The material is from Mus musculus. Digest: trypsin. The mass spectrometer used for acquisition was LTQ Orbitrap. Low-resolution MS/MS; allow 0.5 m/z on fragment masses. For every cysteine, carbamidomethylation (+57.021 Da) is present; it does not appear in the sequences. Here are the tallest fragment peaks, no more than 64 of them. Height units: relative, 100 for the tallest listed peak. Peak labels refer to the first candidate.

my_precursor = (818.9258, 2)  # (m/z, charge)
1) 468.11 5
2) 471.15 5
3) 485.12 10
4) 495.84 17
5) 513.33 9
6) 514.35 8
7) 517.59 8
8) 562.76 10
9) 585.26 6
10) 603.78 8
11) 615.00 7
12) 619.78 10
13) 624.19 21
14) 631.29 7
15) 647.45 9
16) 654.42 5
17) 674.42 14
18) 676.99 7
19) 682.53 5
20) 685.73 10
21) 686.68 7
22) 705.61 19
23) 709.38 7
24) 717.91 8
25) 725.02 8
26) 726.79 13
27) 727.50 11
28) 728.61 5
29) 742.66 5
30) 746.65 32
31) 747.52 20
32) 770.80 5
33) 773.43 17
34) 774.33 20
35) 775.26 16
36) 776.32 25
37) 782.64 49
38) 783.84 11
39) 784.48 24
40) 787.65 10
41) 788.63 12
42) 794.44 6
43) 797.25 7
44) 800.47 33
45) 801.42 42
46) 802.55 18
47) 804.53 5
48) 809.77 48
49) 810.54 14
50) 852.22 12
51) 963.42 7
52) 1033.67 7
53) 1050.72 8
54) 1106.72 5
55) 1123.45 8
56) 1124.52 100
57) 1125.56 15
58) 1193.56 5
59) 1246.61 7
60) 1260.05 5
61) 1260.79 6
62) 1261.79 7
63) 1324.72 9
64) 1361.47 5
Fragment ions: 674.42 -> y5 | 1124.52 -> y9 | 562.76 -> y9++ | 513.33 -> b5 | 963.42 -> b9 | 1324.72 -> b12 +FTL | 1106.72 -> y9-H2O | 1193.56 -> b11-H2O | 809.77 -> p-H2O++ | 1125.56 -> y9 iso1
Leading candidate: ALTNLPHTDFTLCK[+6.0201]
Chance of being right: 99%
Other contenders: nothing close
Mods: a heavy SILAC label on K14
Formula: C66[13C]6H115N19O22S
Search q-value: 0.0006
Protein match: Eukaryotic translation initiation factor 3 subunit K (Eif3k, Q9DBZ5)
Protein positions: 73-86
Organism: Mus musculus
Order not shown by the fragments: A1-L5, P6-D9, F10-L12, C13-K14